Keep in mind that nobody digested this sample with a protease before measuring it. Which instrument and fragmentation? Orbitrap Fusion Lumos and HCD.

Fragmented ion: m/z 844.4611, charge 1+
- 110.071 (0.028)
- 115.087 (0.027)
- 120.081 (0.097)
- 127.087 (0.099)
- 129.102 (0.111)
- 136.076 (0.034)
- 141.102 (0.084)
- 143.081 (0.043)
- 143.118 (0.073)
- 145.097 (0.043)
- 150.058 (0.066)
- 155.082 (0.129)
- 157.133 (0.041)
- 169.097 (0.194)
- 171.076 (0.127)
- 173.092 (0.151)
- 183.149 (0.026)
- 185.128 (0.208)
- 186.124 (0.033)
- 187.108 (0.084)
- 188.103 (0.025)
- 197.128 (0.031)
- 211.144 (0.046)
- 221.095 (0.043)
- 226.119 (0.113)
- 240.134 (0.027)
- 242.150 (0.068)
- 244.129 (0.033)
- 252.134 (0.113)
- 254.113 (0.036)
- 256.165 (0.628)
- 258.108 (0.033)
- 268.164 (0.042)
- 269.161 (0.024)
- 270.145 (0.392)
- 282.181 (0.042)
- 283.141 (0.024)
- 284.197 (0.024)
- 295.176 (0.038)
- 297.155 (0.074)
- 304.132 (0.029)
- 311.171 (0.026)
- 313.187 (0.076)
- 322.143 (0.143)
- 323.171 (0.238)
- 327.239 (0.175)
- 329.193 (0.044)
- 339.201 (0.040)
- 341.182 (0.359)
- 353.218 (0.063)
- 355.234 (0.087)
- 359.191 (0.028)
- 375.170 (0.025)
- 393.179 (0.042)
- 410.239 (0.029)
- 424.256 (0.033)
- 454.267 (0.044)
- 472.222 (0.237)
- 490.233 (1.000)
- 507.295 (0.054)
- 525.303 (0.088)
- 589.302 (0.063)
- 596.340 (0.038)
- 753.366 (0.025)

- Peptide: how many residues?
  It has 9 residues.

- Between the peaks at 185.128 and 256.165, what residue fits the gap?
  With a residue mass of 71.037, alanine (A) matches the gap of 71.037.

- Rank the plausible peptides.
  #1 IAAVPATAM (prob. 99%)

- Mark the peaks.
  490.23 -> y5+ | 256.17 -> b3+ | 270.15 -> int PAT | 341.18 -> int PATA | 472.22 -> y5-H2O+ | 185.13 -> b2+ | 327.24 -> a4+ | 322.14 -> y3+ | 226.12 -> int ATA-H2O | 252.13 -> int PAT-H2O | 355.23 -> b4+ | 242.15 -> int AAV | 150.06 -> y1+ | 589.30 -> y6+ | 221.10 -> y2+ | 393.18 -> y4+ | 268.16 -> int AVP | 157.13 -> a2+ | 339.20 -> int AAVP | 244.13 -> int ATA | 304.13 -> y3-H2O+ | 375.17 -> y4-H2O+